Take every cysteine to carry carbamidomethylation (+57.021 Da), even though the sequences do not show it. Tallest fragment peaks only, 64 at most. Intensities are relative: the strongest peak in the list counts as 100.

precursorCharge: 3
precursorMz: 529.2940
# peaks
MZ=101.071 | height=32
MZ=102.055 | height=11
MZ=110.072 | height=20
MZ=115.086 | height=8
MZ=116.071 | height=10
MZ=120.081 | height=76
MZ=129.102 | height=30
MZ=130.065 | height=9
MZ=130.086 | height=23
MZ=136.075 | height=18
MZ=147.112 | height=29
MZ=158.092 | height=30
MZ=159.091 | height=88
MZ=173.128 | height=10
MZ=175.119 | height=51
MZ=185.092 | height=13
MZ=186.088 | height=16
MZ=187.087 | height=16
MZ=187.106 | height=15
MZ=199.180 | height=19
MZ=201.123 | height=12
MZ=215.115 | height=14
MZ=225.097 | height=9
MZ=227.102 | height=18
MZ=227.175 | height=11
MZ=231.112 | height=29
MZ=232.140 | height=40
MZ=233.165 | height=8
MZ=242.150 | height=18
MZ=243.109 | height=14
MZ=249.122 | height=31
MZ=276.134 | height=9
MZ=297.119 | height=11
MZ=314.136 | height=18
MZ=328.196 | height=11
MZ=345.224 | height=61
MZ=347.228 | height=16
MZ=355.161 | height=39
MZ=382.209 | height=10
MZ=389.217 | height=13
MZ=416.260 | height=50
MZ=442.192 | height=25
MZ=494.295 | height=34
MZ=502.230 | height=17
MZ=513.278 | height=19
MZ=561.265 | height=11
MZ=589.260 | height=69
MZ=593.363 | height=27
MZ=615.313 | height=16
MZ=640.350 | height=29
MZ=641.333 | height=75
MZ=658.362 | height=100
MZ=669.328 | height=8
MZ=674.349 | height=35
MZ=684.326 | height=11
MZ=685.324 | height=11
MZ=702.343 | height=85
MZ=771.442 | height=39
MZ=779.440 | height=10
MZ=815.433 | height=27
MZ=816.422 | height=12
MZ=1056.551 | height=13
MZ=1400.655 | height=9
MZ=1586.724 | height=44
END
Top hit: SPEQFIIIQNALGR
Chance of being right: 0.99
Modified residues: none | Calculated mass: 1584.8624 Da | Error: -1.4 ppm | Intensity explained: 65% | Bonds covered: 11 of 13
Identified fragments: 101.071 is imm Q, 102.055 is imm E, 120.081 is imm F, 158.092 is y1-17, 175.119 is y1, 185.092 is b2, 186.088 is internal-NA, 199.180 is internal-II-28, 215.115 is y2-17, 227.102 is internal-PE, 227.175 is internal-II, 232.140 is y2, 242.150 is internal-IQ, 243.109 is internal-QN, 276.134 is internal-QF, 314.136 is b3, 328.196 is y3-17, 345.224 is y3, 355.161 is internal-PEQ, 389.217 is internal-QFI, 416.260 is y4, 442.192 is b4, 502.230 is internal-PEQF, 513.278 is y5-17, 561.265 is a5, 589.260 is b5, 615.313 is internal-PEQFI, 641.333 is y6-17, 658.362 is y6, 674.349 is a6, 685.324 is b6-17, 702.343 is b6, 771.442 is y7, 815.433 is b7

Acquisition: The protein sample was treated with trypsin for digestion. For these measurements the instrument was Q Exactive. Fragment peaks have been charge-reduced to 1+ wherever their charge could be determined.